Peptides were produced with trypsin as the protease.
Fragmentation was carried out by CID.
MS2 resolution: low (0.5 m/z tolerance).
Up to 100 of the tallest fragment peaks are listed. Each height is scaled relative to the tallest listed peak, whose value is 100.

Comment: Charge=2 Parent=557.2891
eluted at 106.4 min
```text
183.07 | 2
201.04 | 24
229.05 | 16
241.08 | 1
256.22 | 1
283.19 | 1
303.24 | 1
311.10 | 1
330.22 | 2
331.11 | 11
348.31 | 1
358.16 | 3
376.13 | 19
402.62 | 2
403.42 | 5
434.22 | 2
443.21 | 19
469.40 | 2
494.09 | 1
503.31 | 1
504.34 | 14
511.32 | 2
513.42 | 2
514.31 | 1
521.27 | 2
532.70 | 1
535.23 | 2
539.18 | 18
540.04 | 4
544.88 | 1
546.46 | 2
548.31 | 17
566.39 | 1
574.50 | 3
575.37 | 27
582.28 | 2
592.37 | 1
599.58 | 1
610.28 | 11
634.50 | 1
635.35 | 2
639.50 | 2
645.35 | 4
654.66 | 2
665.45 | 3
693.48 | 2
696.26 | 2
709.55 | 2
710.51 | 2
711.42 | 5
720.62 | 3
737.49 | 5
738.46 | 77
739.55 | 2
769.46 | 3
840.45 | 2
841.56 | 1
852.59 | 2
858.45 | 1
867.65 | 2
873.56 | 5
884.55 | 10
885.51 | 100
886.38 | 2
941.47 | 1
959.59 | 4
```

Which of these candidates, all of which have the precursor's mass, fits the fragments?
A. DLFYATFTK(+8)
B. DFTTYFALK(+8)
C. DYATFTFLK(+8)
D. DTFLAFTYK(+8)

Candidate A. Matched ions (b and y): 14 for A, 2 for B, 1 for C and 5 for D.

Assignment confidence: 99%
Fragment assignments:
201.04: a_2
229.05: b_2
358.16: b_3-H2O
376.13: b_3
403.42: y_3
443.21: y_7(2+)
504.34: y_4
539.18: b_4
540.04: b_4 M+1
548.31: precursor-H2O(2+)
575.37: y_5
610.28: b_5
711.42: b_6
738.46: y_6
739.55: y_6 M+1
840.45: b_7-H2O
841.56: b_7-H2O M+1
867.65: y_7-H2O
885.51: y_7
886.38: y_7 M+1
959.59: b_8